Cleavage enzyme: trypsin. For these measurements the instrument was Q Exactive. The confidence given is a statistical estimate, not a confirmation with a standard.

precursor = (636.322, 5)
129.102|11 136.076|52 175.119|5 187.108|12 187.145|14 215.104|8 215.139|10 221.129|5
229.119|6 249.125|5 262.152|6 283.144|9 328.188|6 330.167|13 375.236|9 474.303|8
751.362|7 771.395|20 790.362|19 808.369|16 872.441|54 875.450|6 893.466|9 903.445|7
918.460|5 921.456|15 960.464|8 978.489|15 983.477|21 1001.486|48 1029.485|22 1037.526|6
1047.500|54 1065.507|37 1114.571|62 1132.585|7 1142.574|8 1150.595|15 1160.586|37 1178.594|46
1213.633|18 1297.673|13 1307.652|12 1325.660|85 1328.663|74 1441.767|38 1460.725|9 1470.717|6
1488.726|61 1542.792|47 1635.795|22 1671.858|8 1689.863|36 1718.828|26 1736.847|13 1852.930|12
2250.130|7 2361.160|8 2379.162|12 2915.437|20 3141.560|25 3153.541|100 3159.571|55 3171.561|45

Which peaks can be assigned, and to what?
136.076 = imm. Y, 175.119 = y1, 187.108 = internal-DV-CO, 187.145 = internal-TL-CO, 215.104 = internal-DV, 215.139 = internal-TL, 221.129 = internal-FT-CO, 229.119 = internal-LD, 249.125 = internal-FT, 262.152 = y2, 328.188 = internal-LDV, 330.167 = internal-TLD, 375.236 = y3, 474.303 = y4, 771.395 = y7, 790.362 = b7-H2O, 808.369 = b7, 872.441 = y8, 893.466 = a8, 903.445 = b8-H2O, 918.460 = y16-NH3²⁺, 921.456 = b8, 960.464 = b9-H2O, 983.477 = y9-H2O, 1001.486 = y9, 1047.500 = b10-H2O, 1065.507 = b10, 1114.571 = y10, 1150.595 = a11, 1160.586 = b11-H2O, 1178.594 = b11, 1213.633 = y11, 1297.673 = a12, 1307.652 = b12-H2O, 1325.660 = b12, 1328.663 = y12, 1460.725 = a13, 1470.717 = b13-H2O, 1488.726 = b13, 1542.792 = y14, 1635.795 = b14, 1671.858 = y15-H2O, 1689.863 = y15, 1718.828 = b15-H2O, 1736.847 = b15, 1852.930 = y16

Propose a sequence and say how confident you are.
EHRQEAGLGSLFYFTLDVLETGCHVLSR
Match confidence: firm
Lower-ranked matches: none found

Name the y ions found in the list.
y1, y2, y3, y4, y7, y8, y9, y10, y11, y12, y14, y15 and y16.